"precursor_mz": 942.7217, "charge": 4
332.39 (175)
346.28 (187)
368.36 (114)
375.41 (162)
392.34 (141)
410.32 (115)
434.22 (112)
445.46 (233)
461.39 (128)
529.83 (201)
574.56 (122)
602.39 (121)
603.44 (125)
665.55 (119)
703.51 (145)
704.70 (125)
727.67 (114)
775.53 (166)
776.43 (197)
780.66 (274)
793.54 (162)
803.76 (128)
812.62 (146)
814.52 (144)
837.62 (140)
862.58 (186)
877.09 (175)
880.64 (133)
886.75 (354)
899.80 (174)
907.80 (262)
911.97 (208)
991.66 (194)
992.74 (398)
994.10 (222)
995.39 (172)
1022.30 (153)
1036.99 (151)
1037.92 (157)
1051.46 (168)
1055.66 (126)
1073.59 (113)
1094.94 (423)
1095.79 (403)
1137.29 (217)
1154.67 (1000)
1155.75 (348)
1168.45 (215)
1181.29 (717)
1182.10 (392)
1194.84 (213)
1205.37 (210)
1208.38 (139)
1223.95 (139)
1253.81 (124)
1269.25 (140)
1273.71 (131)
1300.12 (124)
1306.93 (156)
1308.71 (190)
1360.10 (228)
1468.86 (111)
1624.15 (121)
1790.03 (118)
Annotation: 346.28 y3 +AQK, 445.46 y4 +V, 574.56 y5 +E, 703.51 y6 +E, 1154.67 y10, 1253.81 y11 +V, 1624.15 y14 +EQI, 812.62 y14^2, 991.66 y17^2 +TEK, 1360.10 y23^2, 992.74 y25^3 +PC(+57.02), 1181.29 y30^3, 793.54 b7, 837.62 b14^2, 1468.86 b25^2, 814.52 y7-H2O, 602.39 b5-NH3, 776.43 b7-NH3, 780.66 y20^3 or b13^2, 1155.75 y10+i
Top hit: INPYMSSPC(+57.02)HIEMILTEKEQIVPKPEEEVAQK
Match probability: 0.99
Modified residues: carbamidomethylation on C9
Error: -1.1 ppm
Cleavages seen: 13 of 31
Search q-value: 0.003
Neutral mass: 3766.858 Da

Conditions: The sample analysed here came from Gallus gallus. Digestion of the proteins employed trypsin. Acquisition was done on LTQ Orbitrap Velos. The fragment scans are low resolution (about ±0.5 m/z).